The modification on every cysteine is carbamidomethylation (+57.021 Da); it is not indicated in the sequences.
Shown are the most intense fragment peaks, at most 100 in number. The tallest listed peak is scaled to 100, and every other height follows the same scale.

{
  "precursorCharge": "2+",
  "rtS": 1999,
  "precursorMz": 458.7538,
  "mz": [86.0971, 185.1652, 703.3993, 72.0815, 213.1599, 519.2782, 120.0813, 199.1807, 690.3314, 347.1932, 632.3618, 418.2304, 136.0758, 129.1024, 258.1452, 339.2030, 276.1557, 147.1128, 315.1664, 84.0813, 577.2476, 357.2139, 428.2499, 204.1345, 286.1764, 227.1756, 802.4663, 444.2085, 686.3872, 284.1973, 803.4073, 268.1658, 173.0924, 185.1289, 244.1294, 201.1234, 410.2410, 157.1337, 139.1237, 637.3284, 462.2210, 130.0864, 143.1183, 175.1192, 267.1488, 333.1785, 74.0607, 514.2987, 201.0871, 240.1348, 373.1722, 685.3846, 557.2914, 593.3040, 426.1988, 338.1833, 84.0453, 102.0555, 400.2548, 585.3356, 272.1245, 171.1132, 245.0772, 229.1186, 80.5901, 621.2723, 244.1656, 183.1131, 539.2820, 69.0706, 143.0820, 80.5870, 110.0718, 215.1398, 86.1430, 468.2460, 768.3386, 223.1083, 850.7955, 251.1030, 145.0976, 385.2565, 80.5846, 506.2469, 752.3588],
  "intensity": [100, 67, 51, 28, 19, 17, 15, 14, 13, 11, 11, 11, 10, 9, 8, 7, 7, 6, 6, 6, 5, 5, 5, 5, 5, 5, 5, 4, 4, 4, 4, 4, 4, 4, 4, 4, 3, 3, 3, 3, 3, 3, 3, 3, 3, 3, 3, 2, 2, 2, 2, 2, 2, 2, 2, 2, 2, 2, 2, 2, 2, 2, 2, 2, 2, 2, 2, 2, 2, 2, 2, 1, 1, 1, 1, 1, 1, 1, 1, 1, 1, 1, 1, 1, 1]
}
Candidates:
1. ILIDEEGK (99%)
PTMs: none
Formula: C40H69N9O15
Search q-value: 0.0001
Observed mass: 915.493 Da
Residues whose order the peaks leave open: none
Peak labels:
147.1128: y1
204.1345: y2
333.1785: y3
462.2210: y4
577.2476: y5
690.3314: y6
227.1756: b2
129.1024: y1-H2O
130.0864: y1-NH3
315.1664: y3-H2O
444.2085: y4-H2O
199.1807: a2
84.0453: Imm-E-H2O
84.0813: Imm-K-NH3
86.0971: Imm-L/I
102.0555: Imm-E
Likely interfering peptide: LVALTAAEK/2 at m/z 458.28, with b2 213.1599, y2 276.1557, b3 284.1973, y3 347.1932, y4 418.2304, y5 519.2782, y6 632.3618, y7 703.3993, y8 802.4663

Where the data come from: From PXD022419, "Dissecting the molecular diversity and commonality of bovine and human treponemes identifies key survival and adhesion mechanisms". Sample conditions: organism: Treponema phagedenis; material: cell pellet. Cleavage enzyme: trypsin. The peptides were measured on Q Exactive.